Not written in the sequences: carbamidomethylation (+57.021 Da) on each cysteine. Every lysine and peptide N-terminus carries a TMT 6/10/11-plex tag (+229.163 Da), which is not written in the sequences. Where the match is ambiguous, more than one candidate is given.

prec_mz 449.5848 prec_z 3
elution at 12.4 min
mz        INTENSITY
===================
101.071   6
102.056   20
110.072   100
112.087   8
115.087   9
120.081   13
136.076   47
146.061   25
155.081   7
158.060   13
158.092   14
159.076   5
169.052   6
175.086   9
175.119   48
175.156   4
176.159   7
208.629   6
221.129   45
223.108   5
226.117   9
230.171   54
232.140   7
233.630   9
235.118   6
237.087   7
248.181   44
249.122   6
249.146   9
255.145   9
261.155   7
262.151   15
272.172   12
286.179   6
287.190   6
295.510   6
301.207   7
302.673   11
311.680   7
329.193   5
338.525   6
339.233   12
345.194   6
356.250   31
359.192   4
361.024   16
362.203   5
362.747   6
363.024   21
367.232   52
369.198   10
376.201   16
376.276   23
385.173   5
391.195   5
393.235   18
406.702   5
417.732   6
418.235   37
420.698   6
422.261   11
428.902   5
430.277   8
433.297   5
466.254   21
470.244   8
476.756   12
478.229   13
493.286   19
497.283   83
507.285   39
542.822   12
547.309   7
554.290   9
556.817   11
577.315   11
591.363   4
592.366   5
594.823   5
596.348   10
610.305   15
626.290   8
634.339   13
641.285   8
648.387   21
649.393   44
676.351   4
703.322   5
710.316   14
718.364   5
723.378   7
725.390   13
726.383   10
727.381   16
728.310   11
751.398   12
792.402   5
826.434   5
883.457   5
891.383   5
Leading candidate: HPGTEVPQPR (very strong, 99%)
Modified residues: only the fixed ones
Molecular formula: C56[13C]4H96N17[15N]O17
Calculated mass: 1345.7305 Da
Mass error: +1.5 ppm
Backbone bonds with an ion: 8 of 9
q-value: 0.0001
Protein match: Zinc finger FYVE domain-containing protein (Zfyve9, A6JYW0)
Protein positions: 787-796
Precursor neutral mass: 1345.733 Da
Peak labels:
  110.07 imm H
  497.28 y4
  230.17 intact tag
  367.23 b1
  175.12 y1
  102.06 imm E
  376.20 b5 2+
  158.09 y1-NH3
  725.39 y6
  751.40 b5
  339.23 a1
  272.17 y2
  302.67 b4-H2O 2+
  596.35 y5
  249.15 y4 2+
  255.15 y2-NH3
  112.09 imm R-NH3
  311.68 b4 2+
  261.16 b3 2+
  101.07 imm Q
  385.17 int. PGTE
  826.43 y7
  883.46 y8
Looks chimeric with: AFEGTGSPHGR (3+, m/z 448.90): y2 232.14, y3 369.20, y4 466.25, b3 577.32, y6 610.31, b4 634.34

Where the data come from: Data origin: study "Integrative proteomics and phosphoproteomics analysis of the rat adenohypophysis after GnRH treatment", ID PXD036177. The origin of the sample is Rattus norvegicus. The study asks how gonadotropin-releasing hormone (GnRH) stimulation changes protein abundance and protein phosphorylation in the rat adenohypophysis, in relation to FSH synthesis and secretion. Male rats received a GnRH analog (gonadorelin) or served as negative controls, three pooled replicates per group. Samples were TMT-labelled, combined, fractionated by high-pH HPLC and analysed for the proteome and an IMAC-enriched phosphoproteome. Enzyme used for proteolysis: trypsin. Acquired on Q Exactive HF with HCD.